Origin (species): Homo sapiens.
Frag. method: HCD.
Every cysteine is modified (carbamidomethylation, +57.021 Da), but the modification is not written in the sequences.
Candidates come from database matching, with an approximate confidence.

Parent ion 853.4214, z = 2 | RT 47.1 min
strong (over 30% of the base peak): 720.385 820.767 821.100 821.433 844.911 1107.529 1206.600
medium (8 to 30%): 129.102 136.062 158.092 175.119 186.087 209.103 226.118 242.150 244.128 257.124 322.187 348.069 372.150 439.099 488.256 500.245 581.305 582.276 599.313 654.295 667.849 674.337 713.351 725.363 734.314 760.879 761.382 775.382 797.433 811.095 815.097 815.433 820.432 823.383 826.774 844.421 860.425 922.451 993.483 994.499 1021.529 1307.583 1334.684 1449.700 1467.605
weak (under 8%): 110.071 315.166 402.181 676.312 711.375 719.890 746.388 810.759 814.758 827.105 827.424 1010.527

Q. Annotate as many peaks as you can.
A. 175.12 is y1, 488.26 is y4, 674.34 is y5, 775.38 is y6, 993.48 is y8, 1107.53 is y9, 1206.60 is y10, 1334.68 is y11, 667.85 is y11²⁺, 725.36 is y12²⁺, 760.88 is y13²⁺, 186.09 is b2, 257.12 is b3, 372.15 is b4, 500.25 is b5, 599.31 is b6, 713.35 is b7, 860.43 is b8, 581.31 is b6-H2O, 158.09 is a2, 844.42 is precursor-H2O²⁺, 844.91 is precursor-NH3²⁺, 315.17 is int. ADK, 761.38 is y13²⁺ M+1

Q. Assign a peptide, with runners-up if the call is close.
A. NAADKVNFATWNQAR [firm]

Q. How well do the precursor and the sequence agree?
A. That is an error of -2.9 ppm, since the calculated m/z is 853.4239.

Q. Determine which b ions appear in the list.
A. b2, b3, b4, b5, b6, b7 and b8.

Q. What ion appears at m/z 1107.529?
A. m/z: 1107.529 | Ion: y9 | Description: the last 9 residues (NFATWNQAR), charge 1+